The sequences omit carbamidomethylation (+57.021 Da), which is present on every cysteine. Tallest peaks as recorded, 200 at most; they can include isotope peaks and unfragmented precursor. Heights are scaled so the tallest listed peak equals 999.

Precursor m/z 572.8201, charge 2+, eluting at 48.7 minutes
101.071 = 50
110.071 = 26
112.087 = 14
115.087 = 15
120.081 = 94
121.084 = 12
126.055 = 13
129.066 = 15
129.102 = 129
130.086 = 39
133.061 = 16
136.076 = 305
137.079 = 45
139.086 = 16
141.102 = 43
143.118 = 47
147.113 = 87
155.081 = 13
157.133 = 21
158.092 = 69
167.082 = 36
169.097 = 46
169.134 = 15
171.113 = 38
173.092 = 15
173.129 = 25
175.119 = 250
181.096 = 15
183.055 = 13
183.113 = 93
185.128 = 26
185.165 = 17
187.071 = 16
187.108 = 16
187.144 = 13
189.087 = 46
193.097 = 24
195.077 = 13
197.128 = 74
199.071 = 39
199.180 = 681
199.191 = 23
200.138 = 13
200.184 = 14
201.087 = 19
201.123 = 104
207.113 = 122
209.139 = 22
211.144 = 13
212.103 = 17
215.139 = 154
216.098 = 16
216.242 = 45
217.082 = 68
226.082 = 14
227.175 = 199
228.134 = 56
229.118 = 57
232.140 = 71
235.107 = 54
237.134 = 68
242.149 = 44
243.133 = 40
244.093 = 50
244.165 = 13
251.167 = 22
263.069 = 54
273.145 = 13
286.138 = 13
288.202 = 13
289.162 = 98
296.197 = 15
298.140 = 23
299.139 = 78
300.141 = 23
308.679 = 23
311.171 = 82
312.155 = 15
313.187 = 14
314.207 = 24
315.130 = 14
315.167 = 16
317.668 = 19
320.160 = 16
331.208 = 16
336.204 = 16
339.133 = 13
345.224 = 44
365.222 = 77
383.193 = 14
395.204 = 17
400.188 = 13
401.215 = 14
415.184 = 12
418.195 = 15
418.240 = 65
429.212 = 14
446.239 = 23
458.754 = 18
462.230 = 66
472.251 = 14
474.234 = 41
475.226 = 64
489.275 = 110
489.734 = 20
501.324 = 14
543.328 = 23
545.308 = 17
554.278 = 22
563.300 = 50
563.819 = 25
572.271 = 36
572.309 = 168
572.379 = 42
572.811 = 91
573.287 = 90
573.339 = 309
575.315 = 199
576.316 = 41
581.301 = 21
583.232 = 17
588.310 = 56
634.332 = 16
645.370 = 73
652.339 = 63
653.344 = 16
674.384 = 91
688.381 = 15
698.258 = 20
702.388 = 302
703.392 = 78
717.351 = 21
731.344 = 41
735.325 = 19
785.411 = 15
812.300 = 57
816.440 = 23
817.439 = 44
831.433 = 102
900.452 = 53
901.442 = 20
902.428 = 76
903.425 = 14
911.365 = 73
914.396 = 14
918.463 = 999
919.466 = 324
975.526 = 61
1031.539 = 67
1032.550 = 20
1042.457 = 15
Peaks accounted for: imm R-NH3 (112.087) | int. VA-CO (143.118) | y1-NH3 (158.092) | int. VA (171.113) | int. IS-CO (173.129) | y1 (175.119) | int. IS-H2O (183.113) | int. EG (187.071) | int. SE-CO (189.087) | int. SE-H2O (199.071) | a2 (199.180) | a2 iso1 (200.184) | int. IS (201.123) | int. ASG (216.098) | int. SE (217.082) | int. EGG-H2O (226.082) | b2 (227.175) | int. GVA (228.134) | int. EGG (244.093) | b3-H2O (296.197) | b3 (314.207) | int. GVAS (315.167) | y3 (331.208) | y4-NH3 (401.215) | y4 (418.240) | y5-NH3 (472.251) | y5 (489.275) | p-H2O^2 (563.819) | y7 (645.370) | y8 (702.388) | y8 iso1 (703.392) | y9 (831.433) | y10-H2O (900.452) | y10-NH3 (901.442) | y10 (918.463) | y10 iso1 (919.466) | y11 (1031.539) | y11 iso1 (1032.550)
Peptide: IISEGGVASGVR
Assignment confidence: 0.99
Chemical formula: C48H85N15O17
Calculated mass: 1143.6248 Da
Precursor mass error: +0.8 ppm
Share of listed intensity explained: 46%
Cleavages seen: 9 of 11
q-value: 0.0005
Neutral mass: 1143.626 Da
Order taken from the database: G6-V7, G10-V11
Probably co-isolated: HVVGSTAM[Oxidation]DQVLTEGR, 3+, precursor 572.62. Ions: y2 (232.140) | b2 (237.134) | b3 (336.204) | y4 (462.230) | y5 (575.315) | b6 (581.301) | b7 (652.339) | y6 (674.384) | b9 (914.396) | b10 (1042.457)

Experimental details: The protease used was trypsin. For these measurements the instrument was Q Exactive HF.